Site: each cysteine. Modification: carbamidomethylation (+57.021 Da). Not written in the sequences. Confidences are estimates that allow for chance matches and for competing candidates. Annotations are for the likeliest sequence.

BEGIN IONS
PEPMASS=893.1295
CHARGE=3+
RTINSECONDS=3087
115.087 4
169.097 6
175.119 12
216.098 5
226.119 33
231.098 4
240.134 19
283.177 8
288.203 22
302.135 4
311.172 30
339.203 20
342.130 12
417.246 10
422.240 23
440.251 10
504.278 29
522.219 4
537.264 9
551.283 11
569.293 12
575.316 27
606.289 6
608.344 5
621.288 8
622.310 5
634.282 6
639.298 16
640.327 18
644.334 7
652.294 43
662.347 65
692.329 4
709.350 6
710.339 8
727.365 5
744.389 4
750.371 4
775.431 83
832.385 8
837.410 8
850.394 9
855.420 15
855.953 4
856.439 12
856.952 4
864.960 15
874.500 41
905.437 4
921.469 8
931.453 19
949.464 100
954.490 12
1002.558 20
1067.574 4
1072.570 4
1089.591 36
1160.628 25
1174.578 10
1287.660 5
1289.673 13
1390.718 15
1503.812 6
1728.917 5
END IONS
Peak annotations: 949.464 b10; 775.431 y7; 662.347 y6; 652.294 b7; 874.500 y8; 1089.591 y10; 226.119 int(PQ); 311.172 b4; 504.278 y4; 575.316 y5; 1160.628 y11; 288.203 y2; 339.203 int(PQL); 1002.558 y9; 931.453 b10-H2O; 240.134 b3; 640.327 int(PQLTEA); 639.298 int(PEDPTV); 1390.718 y13; 864.960 y16^2; 1289.673 y12; 569.293 int(PQLTE); 342.130 int(PED); 175.119 y1; 1174.578 b12; 440.251 int(PQLT); 417.246 y3; 850.394 b9; 537.264 b6; 832.385 b9-H2O; 921.469 a10; 283.177 a4; 644.334 y6-H2O; 169.097 b2; 634.282 b7-H2O; 1503.812 y14; 1287.660 b13; 216.098 int(SQ); 1728.917 y16; 302.135 int(TEA); 855.953 y16-H2O^2; 231.098 int(TE); 1072.570 y10-NH3
Suggested sequence: PAAAPEDPTVPQLTEASQVLSASEIR
Conf.: 99%
PTMs: none | Molecular formula: C115H189N31O42 | Mass error: +2.3 ppm | Bonds covered: 21 of 25 | Source protein: TLD domain-containing protein 2 (TLDC2, A0PJX2) | Position in protein: 37-62 | Order taken from the database: P1-A2, P5-E6, P8-T9, P11-Q12

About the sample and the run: The sample under study is from Homo sapiens. The peptide ions were fragmented by HCD.